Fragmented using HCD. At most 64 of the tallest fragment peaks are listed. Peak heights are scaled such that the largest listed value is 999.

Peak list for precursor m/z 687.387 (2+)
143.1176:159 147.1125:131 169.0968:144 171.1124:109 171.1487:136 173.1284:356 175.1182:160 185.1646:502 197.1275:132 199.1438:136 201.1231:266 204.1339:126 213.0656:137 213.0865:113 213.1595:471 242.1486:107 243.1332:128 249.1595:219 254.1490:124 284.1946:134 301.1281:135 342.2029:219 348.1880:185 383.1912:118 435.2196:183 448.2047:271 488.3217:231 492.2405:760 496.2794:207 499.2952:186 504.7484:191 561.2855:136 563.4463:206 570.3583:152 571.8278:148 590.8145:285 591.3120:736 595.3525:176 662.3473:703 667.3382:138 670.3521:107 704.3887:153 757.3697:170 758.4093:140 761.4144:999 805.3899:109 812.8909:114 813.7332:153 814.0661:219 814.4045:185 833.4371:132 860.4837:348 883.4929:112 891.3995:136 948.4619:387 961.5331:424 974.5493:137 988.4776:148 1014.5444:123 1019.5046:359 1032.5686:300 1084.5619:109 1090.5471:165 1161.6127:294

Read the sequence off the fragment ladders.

Precursor: m/z 687.387; charge: 2+; neutral mass: 1372.759 Da.

For the y series, read from the C-terminus and start from water plus a proton (19.018):
y2 204.1339: +185.1161 = a gap that fits G + K (order open)
y4 348.1880: +144.0541 = a gap that fits G + S (order open)
y5 435.2196: +87.0316 = S
y6 492.2405: +57.0209 = G
y7 591.3120: +99.0715 = V
y8 662.3473: +71.0353 = A
y9 761.4144: +99.0671 = V
y10 860.4837: +99.0693 = V
y11 961.5331: +101.0494 = T
y12 1032.5686: +71.0355 = A
y13 1161.6127: +129.0441 = possibly E
Mass difference, last y ion to MH+: 212.15 = a gap that fits L/I + V (order open)

We read the b series from the N-terminus, starting from a proton (1.007):
b2 213.1595: +212.1522 = a gap that fits L/I + V (order open)
b3 342.2029: +129.0434 = possibly E

That gives <212.1522><129.0434>ATVVAVGS<144.0541><185.1161>; these steps do not settle the rest.

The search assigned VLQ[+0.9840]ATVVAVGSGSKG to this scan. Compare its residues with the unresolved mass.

212.1522 Da is VL, whose residues add up to 212.152.
129.0434 Da is Q[+0.9840], whose residues add up to 129.043.
144.0541 Da is GS, whose residues add up to 144.053.
185.1161 Da is KG, whose residues add up to 185.116.
The whole peptide comes to 1372.756 Da, against 1372.759 measured.

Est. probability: 99%
Fragment matches:
761.4144	y9+
492.2405	y6+
591.3120	y7+
662.3473	y8+
185.1646	a2+
213.1595	b2+
961.5331	y11+
173.1284	internal TV-CO
860.4837	y10+
1032.5686	y12+
1161.6127	y13+
201.1231	internal TV
342.2029	b3+
496.2794	b5-H2O+
348.1880	y4+
435.2196	y5+
143.1176	internal VA-CO
171.1487	internal VV-CO
199.1438	internal VV
243.1332	internal LQ[+0.9840]
204.1339	y2+
171.1124	internal VA